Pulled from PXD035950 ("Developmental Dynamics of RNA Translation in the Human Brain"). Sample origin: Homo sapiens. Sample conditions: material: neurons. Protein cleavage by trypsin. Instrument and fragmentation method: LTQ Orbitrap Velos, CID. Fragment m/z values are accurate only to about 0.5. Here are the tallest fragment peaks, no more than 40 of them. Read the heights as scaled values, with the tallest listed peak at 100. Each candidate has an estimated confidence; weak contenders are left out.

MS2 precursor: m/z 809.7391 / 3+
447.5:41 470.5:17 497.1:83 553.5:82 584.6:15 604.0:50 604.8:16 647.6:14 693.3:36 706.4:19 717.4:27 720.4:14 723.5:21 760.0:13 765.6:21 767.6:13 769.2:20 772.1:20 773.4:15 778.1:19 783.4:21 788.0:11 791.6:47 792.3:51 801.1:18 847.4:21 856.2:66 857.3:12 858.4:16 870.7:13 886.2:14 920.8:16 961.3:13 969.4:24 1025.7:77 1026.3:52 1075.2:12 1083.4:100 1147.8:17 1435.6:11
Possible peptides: {"RRPTPATLVLTSDQSSPEIDED": "99%"}
Modified residues: none
Chemical formula: C101H167N29O40
Precursor error: +1.2 ppm
Bond coverage: 12 of 21
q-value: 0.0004
Taxon: Homo sapiens
Observed mass: 2426.195 Da
Cleavage: one end was not made by the enzyme
What each peak is: b20++ = 1083.4; b9++ = 497.1; b10++ = 553.5; b19++ = 1025.7; b16++ = 856.2; b11++ = 604.0; b8++ = 447.5; y6+ = 717.4; b18++ = 969.4; b21+++ = 765.6; b14++ = 769.2; b21++ = 1147.8; b13+++ = 470.5; b12++ = 647.6; y13+ = 1435.6